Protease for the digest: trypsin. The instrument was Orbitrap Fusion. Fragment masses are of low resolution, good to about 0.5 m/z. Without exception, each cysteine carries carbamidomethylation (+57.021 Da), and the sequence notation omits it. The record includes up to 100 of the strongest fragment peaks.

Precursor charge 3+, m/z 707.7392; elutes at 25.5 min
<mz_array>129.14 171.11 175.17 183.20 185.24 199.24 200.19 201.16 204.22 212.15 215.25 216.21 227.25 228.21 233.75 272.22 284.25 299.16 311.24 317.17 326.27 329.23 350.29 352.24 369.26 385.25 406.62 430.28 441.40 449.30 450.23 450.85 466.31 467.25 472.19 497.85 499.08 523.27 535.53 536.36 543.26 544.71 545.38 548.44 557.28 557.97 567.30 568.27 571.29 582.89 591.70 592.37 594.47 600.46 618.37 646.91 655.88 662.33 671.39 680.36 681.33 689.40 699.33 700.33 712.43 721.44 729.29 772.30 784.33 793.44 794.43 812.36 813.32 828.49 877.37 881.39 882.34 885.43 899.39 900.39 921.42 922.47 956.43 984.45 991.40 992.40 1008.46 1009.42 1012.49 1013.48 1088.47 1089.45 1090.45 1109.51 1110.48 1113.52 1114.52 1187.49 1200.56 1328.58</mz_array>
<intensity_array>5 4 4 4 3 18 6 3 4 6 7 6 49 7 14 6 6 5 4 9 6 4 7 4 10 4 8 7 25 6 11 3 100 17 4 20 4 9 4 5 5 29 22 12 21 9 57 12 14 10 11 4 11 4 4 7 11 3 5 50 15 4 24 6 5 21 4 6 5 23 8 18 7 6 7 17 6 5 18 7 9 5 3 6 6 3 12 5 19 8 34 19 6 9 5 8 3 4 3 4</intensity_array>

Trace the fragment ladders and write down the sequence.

The precursor's neutral mass is 2120.196 Da, given m/z 707.7392 and charge 3+.

y ions, from the C-terminus, starting at water plus a proton (19.018):
y1 175.17: +156.15 = R
y2 272.22: +97.05 = P
y3 369.26: +97.04 = P
y4 466.31: +97.05 = P
y5 567.30: +100.99 = T
y6 680.36: +113.06 = L/I
y7 793.44: +113.08 = L/I
y8 921.42: +127.98 = K/Q
y9 1008.46: +87.04 = S
y10 1109.51: +101.05 = T
Gap from the last y ion to MH+: 1011.69 = a gap (residues unknown)

b series, read from the N-terminus, starting from a proton (1.007):
b? 385.25: +384.24 = a gap (residues unknown)
b? 472.19: +86.94 = S
b? 571.29: +99.10 = V
b? 699.33: +128.04 = K/Q
b? 812.36: +113.03 = L/I
b? 899.39: +87.03 = S
b? 1012.49: +113.10 = L/I
b? 1113.52: +101.03 = T
b? 1200.56: +87.04 = S
b? 1328.58: +128.02 = K/Q

So far the sequence reads [384.24]SV(K/Q)LSLTS(K/Q)LLTPPPR, with masses in place of the unread parts. Any L could be I.

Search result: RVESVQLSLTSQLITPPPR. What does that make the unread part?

384.24 = RVE (calculated 384.212)
The whole peptide comes to 2120.195 Da, against 2120.196 measured.

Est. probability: 0.99
Fragment assignments:
175.17	y1
233.75	y4(2+)
272.22	y2
369.26	y3
385.25	b3
406.62	b7(2+)
450.23	b8(2+)
466.31	y4
467.25	y4 M+1
472.19	b4
497.85	b9-18(2+)
548.44	b10-18(2+)
557.28	b10(2+)
567.30	y5
568.27	y5 M+1
571.29	b5
591.70	b11-18(2+)
662.33	y6-18
680.36	y6
699.33	b6
700.33	b6 M+1
721.44	b13(2+)
793.44	y7
812.36	b7
813.32	b7 M+1
828.49	b15(2+)
881.39	b8-18
882.34	b8-18 M+1
899.39	b8
900.39	b8 M+1
921.42	y8
922.47	y8 M+1
1008.46	y9
1009.42	y9 M+1
1012.49	b9
1013.48	b9 M+1
1109.51	y10
1110.48	y10 M+1
1113.52	b10
1114.52	b10 M+1
1200.56	b11
1328.58	b12